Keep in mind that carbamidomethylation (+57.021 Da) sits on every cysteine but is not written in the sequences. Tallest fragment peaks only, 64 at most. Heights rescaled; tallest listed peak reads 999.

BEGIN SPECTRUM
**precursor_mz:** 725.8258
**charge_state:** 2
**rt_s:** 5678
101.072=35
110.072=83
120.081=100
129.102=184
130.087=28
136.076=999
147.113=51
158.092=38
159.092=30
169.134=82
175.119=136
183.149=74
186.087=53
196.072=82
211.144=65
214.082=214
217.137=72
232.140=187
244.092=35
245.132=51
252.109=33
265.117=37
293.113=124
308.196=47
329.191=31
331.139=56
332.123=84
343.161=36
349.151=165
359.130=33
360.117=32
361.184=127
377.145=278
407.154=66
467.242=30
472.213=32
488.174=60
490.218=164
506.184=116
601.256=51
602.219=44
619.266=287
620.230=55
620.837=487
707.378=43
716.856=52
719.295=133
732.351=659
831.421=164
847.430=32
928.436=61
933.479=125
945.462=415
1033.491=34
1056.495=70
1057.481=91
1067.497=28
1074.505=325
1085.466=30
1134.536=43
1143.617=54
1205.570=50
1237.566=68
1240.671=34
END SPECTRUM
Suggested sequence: (+27.99)-NAYENVLEEEGR (85%) or another sequence or form (15%)
Precursor mass error: -0.1 ppm; Share of listed intensity explained: 70%; Cleavages seen: 9 of 11; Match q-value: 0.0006; Source protein: PDZK1-interacting protein 1 (Pdzk1ip1, Q9CQH0); Location: 97-108; Organism: Mus musculus; Measured neutral mass: 1449.637 Da; Residues the ladder does not order: N1-A2
Fragment assignments: 136.08 Imm-Y, 158.09 y1-NH3, 175.12 y1, 186.09 a2, 196.07 b2-H2O, 214.08 b2, 232.14 y2, 244.09 EN internal, 265.12 YE-CO internal, 293.11 YE internal, 343.16 ENV internal, 349.15 a3, 359.13 b3-H2O, 360.12 b3-NH3, 361.18 y3, 377.15 b3, 407.15 YEN internal, 472.21 y4-H2O, 488.17 b4-H2O, 506.18 b4, 601.26 y5-H2O, 602.22 b5-H2O, 619.27 y5, 620.23 b5, 719.30 b6, 732.35 y6, 831.42 y7, 928.44 y8-NH3, 945.46 y8, 1056.50 y9-H2O, 1057.48 y9-NH3, 1074.51 y9, 1237.57 y10

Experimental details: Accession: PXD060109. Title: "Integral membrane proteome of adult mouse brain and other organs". Sample from Mus musculus. Recorded for this sample: genotype: wild type; material: kidney; extract: integral membrane fraction (carbonate-extracted); time: adult. Digestion protease: trypsin.